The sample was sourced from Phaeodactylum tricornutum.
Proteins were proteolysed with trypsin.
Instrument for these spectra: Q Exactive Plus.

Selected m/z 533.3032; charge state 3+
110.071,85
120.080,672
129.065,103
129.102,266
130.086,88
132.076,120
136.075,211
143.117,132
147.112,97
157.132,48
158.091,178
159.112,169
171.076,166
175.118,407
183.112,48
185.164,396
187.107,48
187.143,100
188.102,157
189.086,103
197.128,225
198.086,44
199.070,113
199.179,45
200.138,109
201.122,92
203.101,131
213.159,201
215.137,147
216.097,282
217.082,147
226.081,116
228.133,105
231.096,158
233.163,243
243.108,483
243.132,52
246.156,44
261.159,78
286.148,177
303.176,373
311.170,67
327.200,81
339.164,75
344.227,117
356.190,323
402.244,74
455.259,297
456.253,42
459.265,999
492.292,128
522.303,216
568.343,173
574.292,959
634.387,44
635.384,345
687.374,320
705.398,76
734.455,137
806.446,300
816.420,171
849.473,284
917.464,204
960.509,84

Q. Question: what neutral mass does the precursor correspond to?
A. Computed: 1596.888 Da. Method: (m/z − 1.00728) × 3.

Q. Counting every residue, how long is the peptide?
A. Peptide length = 15 residues.

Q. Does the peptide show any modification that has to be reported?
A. No modification to report.

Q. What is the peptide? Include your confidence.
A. VINQILTEIDGVGAR
Probability correct: 99%

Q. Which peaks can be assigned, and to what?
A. 129.065: internal GA; 158.091: y1-17; 175.118: y1; 185.164: a2; 187.143: internal LT-28; 197.128: internal LT-18; 200.138: internal IN-28; 203.101: internal TE-28; 213.159: b2; 215.137: internal LT; 228.133: internal IN; 231.096: internal TE; 243.108: internal NQ; 243.132: internal EI; 246.156: y2; 286.148: y3-17; 303.176: y3; 327.200: b3; 356.190: internal INQ; 402.244: y4; 455.259: b4; 459.265: y5; 568.343: b5; 574.292: y6; 687.374: y7; 816.420: y8; 917.464: y9

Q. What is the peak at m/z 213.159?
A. The annotation at m/z 213.159 is b2, which stands for the first 2 residues (VI), charge 1+.

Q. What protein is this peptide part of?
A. Cell division cycle protein 48 (sCdc48, B7G1T3), residues 731 to 745.

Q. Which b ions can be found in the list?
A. b2, b3, b4 and b5.